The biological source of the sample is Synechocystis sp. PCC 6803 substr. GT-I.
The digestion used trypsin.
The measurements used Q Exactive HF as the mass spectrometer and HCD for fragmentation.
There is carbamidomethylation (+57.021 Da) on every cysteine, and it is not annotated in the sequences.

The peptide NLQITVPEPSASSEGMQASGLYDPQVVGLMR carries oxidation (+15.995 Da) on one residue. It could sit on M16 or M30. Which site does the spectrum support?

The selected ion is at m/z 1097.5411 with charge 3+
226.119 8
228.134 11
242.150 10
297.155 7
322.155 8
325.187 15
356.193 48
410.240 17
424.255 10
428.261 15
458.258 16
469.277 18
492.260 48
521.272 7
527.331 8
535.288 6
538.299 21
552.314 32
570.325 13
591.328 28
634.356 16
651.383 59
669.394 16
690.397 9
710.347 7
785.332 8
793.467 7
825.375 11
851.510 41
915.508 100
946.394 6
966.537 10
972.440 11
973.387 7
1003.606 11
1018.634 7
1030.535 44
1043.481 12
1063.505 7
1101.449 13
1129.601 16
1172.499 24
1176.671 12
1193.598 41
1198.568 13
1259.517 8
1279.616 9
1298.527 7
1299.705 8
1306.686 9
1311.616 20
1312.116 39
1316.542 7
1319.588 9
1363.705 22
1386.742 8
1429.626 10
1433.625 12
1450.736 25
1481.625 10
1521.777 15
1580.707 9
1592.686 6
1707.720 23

With the modification at M30, the peptide reads NLQITVPEPSASSEGMQASGLYDPQVVGLM[Oxidation]R. A fit to y4+ at 492.260, y8+ at 915.508 and y9+ at 1030.535 is obtained with M30 and not with M16.

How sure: firm, 99%
Peak labels: int PQ (226.12), b2+ (228.13), int LQ (242.15), y2+ (322.16), int PQV (325.19), b3+ (356.19), int PQVV (424.26), y4-CH4SO+ (428.26), y8++ (458.26), b4+ (469.28), y4+ (492.26), y5-CH4SO+ (527.33), b5-H2O+ (552.31), b5+ (570.33), y5+ (591.33), b6-H2O+ (651.38), b6+ (669.39), y6+ (690.40), y8-CH4SO+ (851.51), y8+ (915.51), y9-CH4SO+ (966.54), y9+ (1030.54), y10-CH4SO+ (1129.60), y10+ (1193.60), y23++ (1198.57), y25-CH4SO++ (1279.62), y12-CH4SO+ (1299.71), y11+ (1306.69), y25++ (1311.62), y25++ isotope (1312.12), y12+ (1363.71), y13-CH4SO+ (1386.74), y13+ (1450.74), y14+ (1521.78)